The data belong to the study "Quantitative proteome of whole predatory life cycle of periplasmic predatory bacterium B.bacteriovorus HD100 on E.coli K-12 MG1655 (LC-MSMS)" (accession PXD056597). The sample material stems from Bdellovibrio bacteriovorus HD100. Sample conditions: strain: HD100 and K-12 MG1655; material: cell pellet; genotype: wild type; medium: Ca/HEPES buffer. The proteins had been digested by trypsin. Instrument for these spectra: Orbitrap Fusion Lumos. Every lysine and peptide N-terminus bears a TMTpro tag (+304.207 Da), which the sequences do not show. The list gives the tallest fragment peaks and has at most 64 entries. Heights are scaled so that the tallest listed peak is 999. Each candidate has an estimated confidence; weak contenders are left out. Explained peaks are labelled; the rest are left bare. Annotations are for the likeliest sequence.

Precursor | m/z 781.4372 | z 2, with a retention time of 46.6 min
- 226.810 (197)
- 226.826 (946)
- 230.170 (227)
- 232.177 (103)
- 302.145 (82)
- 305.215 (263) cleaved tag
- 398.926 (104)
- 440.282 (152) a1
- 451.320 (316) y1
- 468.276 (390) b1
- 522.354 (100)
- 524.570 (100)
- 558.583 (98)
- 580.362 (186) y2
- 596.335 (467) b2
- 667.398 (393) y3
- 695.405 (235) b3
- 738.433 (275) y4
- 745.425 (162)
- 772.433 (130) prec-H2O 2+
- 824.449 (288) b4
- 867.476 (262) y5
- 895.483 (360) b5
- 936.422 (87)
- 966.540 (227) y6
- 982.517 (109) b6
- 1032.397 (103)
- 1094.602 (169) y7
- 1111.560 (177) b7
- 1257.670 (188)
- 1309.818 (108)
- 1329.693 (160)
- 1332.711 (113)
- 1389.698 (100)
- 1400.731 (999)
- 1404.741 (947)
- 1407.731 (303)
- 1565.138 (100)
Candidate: YQVEASEK
Estimated probability: 99%
Molecular formula: C57[13C]14H114N12[15N]4O22; Calculated mass: 1560.8645 Da; Share of listed intensity explained: 45%; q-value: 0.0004; Protein's organism: Bdellovibrio bacteriovorus; Precursor neutral mass: 1560.860 Da